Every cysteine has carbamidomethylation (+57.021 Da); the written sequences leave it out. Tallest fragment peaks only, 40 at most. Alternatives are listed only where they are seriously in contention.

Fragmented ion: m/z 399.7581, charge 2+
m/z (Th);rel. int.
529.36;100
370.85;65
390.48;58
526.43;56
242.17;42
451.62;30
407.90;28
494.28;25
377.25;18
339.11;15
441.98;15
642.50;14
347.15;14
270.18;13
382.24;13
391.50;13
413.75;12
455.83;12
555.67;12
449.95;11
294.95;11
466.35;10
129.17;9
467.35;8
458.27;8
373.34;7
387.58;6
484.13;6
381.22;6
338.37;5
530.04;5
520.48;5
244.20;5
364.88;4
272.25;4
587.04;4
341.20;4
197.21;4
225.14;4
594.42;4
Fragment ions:
- 244.20: y2
- 458.27: y4
- 242.17: b2
- 341.20: b3
- 129.17: y1-H2O
- 339.11: y3-H2O
- 225.14: b2-NH3
- 390.48: prec-H2O 2+
Peptide: QLVTLPK (prob. 75%); or another sequence or form (prob. 25%)

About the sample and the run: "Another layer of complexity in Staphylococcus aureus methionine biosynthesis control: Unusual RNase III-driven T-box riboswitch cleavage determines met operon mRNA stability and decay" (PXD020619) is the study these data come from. The sample originates from Staphylococcus aureus subsp. aureus str. Newman. Cleaved with trypsin. Fragmentation type: CID. Fragments were measured at unit resolution, so match them within 0.5 m/z.